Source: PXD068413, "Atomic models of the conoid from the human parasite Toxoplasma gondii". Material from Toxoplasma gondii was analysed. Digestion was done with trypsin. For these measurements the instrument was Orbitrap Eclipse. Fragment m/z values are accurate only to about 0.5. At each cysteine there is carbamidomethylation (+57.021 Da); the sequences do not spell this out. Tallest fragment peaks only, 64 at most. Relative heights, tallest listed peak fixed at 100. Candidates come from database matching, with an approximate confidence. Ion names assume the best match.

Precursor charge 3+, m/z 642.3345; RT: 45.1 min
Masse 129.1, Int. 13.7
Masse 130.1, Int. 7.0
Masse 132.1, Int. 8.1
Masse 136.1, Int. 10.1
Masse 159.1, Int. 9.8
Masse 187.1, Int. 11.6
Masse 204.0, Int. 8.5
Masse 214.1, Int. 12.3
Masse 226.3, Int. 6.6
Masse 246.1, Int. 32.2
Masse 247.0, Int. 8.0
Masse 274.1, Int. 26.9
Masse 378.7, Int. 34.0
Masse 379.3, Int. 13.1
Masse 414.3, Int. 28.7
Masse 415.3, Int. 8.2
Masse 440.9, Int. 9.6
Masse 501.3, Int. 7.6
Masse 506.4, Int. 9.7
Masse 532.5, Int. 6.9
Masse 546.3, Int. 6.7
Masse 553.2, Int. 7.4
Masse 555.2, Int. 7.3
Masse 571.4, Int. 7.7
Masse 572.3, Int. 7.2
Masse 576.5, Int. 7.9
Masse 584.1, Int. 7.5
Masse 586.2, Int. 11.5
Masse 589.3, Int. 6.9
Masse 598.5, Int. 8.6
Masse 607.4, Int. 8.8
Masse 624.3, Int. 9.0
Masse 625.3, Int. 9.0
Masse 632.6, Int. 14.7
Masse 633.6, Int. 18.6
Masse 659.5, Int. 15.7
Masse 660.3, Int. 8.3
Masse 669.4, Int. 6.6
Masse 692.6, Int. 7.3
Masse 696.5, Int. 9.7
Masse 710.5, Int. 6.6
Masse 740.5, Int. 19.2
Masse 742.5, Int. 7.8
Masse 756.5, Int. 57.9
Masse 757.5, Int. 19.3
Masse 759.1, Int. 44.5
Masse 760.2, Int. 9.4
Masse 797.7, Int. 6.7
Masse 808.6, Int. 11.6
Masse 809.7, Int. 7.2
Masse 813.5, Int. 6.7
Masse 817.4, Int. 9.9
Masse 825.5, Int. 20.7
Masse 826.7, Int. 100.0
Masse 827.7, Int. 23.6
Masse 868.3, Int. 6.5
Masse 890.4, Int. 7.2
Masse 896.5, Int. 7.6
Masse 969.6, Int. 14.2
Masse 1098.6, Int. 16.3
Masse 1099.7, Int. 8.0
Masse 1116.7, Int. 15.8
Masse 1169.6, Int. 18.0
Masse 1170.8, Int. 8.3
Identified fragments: 414.3 y4, 501.3 y5, 659.5 y7, 756.5 y8, 378.7 y8^2+, 532.5 y16^3+, 826.7 y17^2+, 274.1 b2, 969.6 b9, 1098.6 b10, 1169.6 b11, 129.1 y1-H2O, 187.1 y2-NH3, 576.5 b11-H2O^2+, 246.1 a2, 159.1 immonium W, 415.3 y4 iso1, 660.3 y7 iso1, 757.5 y8 iso1, 1099.7 b10 iso1, 1170.8 b11 iso1
Candidates, best first:
#1 SWGVRPQSAEAPSASPLGK 99%
Error: +0.7 ppm
Share of listed intensity explained: 50%
Cleavages seen: 8 of 18
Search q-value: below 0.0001
Species: Toxoplasma gondii
Measured neutral mass: 1923.982 Da